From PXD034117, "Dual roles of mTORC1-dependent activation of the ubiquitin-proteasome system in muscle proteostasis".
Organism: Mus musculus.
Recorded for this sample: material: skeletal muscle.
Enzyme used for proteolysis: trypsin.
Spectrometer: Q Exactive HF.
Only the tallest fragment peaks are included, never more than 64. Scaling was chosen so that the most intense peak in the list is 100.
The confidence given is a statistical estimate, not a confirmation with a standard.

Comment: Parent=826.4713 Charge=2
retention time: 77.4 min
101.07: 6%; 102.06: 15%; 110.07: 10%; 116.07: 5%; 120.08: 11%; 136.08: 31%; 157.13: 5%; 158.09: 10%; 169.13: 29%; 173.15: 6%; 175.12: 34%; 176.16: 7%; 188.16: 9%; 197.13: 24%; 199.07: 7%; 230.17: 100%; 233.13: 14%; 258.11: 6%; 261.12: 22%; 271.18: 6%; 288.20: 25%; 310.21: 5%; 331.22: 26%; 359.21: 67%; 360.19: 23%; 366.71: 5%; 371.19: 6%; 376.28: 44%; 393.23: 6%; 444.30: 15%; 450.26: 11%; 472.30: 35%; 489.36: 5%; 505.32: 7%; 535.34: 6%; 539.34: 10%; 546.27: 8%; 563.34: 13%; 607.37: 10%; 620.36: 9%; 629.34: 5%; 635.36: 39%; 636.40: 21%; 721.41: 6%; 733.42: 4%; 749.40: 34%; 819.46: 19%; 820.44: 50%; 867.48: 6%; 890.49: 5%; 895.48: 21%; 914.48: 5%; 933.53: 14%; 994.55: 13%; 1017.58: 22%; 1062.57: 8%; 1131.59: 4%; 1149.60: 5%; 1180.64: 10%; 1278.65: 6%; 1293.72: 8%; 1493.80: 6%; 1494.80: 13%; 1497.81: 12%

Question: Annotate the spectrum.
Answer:
  101.07 Q immonium
  102.06 E immonium
  136.08 Y immonium
  158.09 y1-NH3
  175.12 y1
  230.17 cleaved tag
  271.18 y2-NH3
  288.20 y2
  331.22 a1
  359.21 b1
  360.19 int(PYV)
  371.19 int(IQE)
  444.30 a2
  472.30 b2
  607.37 a3
  635.36 b3
  867.48 a5
  895.48 b5
  994.55 b6
  1017.58 y8
  1180.64 y9
  1293.72 y10

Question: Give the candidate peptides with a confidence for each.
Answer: (tmt)-EIYPYVIQELR
Probability: 0.99

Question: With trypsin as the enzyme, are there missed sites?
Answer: None present.

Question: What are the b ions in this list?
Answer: b1, b2, b3, b5 and b6.